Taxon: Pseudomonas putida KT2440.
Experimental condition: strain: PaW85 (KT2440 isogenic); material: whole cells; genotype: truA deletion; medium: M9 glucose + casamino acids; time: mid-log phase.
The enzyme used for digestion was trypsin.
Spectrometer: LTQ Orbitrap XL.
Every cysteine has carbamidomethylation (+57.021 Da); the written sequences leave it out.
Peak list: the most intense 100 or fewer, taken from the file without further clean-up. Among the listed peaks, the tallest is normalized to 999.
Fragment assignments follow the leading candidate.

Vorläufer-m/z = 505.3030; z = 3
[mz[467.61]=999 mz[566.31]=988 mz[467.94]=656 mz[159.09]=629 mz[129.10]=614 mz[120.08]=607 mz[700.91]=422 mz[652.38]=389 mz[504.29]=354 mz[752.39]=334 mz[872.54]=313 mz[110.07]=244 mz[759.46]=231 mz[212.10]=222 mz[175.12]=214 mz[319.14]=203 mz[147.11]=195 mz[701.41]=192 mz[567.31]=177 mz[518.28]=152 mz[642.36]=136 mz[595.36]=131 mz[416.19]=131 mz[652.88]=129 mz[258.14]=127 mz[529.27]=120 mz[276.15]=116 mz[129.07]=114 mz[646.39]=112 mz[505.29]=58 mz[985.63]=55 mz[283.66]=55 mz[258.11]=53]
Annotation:
120.08,imm F
129.10,y1-H2O
147.11,y1
258.14,y2-H2O
276.15,y2
319.14,int NGF
416.19,int PNGF
467.61,y12 3+
467.94,y12 3+ isotope
518.28,y4
529.27,b5
595.36,y10 2+
642.36,b6
646.39,y5
652.38,y11 2+
652.88,y11 2+ isotope
700.91,y12 2+
701.41,y12 2+ isotope
759.46,y6
872.54,y7
985.63,y8
Proposed peptides:
- IPNGFIILKLEEK (prob. 50%)
- IPNGFILLKLEEK (prob. 50%)